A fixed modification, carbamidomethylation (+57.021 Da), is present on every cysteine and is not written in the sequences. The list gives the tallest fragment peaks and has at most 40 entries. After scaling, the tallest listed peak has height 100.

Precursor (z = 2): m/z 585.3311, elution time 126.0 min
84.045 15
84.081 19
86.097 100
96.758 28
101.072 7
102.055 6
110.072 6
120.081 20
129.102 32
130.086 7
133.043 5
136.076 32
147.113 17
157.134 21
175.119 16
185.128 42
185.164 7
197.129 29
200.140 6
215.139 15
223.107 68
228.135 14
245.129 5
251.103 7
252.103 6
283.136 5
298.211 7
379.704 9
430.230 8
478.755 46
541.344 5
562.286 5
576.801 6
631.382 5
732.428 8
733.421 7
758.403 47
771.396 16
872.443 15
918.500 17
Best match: IALNPVSEAQK (0.99)
Calculated mass: 1168.6452 Da | Error: +2.1 ppm | Share of listed intensity explained: 48% | Cleavages seen: 5 of 10 | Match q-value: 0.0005 | Precursor neutral mass: 1168.648 Da
Matched peaks: imm. L/I at 86.097, y7 at 758.403, b2 at 185.128, y1-H2O at 129.102, a2 at 157.134, imm. K-NH3 at 84.081, y1 at 147.113, y8 at 872.443, imm. E-H2O at 84.045, y7++ at 379.704, imm. Q at 101.072, b3 at 298.211, y1-NH3 at 130.086, imm. E at 102.055, y5 at 562.286

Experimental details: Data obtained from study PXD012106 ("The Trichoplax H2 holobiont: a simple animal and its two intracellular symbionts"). The sample analysed here came from Trichoplax sp. H2. The sample: material: whole animals. Proteins were digested with trypsin. Instrument: Q Exactive; fragmentation: HCD.